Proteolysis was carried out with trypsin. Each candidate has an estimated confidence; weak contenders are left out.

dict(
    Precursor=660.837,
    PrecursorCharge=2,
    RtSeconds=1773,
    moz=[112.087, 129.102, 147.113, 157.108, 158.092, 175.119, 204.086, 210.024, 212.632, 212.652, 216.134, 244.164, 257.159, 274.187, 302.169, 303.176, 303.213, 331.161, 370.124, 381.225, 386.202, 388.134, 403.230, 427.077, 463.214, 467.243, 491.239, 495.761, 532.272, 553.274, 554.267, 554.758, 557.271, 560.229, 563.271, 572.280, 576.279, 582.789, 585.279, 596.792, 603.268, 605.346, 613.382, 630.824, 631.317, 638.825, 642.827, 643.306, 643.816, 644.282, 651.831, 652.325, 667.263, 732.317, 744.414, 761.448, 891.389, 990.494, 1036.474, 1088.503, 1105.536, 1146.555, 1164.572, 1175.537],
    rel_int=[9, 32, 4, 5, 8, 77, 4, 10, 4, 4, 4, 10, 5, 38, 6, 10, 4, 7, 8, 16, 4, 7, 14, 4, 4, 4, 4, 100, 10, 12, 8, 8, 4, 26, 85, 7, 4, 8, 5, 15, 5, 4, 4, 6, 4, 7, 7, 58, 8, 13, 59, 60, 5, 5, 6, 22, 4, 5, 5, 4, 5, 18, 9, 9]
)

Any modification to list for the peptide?
Nope.

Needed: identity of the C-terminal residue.
R = arginine.

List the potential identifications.
KSDGGDMTVVRR [98%]

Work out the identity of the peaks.
ion	m/z
imm(R-NH3)	112.087
y(1)-H2O	157.108
y(1)-NH3	158.092
y(1)	175.119
b(2)	216.134
b(3)	331.161
y(6)^2	381.225
y(9)^2	495.761
y(10)^2	553.274
b(6)	560.229
y(11)^2	596.792
y(5)-NH3	613.382
precursor-H2O^2	651.831
precursor-NH3^2	652.325
y(6)-NH3	744.414
y(6)	761.448
b(9)	891.389
y(10)-NH3	1088.503
y(10)	1105.536
b(11)	1146.555
y(11)-NH3	1175.537

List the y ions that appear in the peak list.
y1, y6, y9, y10 and y11.

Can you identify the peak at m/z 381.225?
The ion y(6)^2 gives the peak at m/z 381.225; it corresponds to the last 6 residues (MTVVRR), charge 2+.